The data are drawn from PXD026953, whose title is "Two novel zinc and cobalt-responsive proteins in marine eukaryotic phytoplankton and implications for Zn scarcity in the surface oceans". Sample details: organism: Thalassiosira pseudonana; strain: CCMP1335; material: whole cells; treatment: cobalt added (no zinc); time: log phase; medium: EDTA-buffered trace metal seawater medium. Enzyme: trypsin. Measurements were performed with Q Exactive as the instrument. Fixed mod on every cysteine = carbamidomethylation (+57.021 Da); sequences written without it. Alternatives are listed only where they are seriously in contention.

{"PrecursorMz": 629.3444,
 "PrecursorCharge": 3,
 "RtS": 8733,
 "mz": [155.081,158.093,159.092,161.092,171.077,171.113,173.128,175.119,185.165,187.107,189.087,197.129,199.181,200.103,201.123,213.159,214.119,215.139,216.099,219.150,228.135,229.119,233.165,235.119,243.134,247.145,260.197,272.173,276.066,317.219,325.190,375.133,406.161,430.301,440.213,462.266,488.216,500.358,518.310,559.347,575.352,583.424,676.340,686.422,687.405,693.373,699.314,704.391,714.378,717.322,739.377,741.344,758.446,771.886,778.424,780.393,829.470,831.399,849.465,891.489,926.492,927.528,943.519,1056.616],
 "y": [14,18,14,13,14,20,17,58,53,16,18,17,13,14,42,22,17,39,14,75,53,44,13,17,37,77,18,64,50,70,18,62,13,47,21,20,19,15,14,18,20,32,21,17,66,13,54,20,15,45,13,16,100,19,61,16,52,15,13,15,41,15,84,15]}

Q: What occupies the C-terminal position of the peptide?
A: K = lysine.

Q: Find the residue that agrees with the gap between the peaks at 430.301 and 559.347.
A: The residue matching the gap of 129.046 is glutamate (E), residue mass 129.043.

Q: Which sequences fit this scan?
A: {"CDVIATGIINAAQEIGIK": "90%"}

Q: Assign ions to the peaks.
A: y2 (260.197), y3 (317.219), y4 (430.301), y5 (559.347), y6 (687.405), y7 (758.446), y8 (829.470), y9 (943.519), y10 (1056.616), b2 (276.066), b3 (375.133), b4 (488.216), b7 (717.322), y9-NH3 (926.492), b7-H2O (699.314)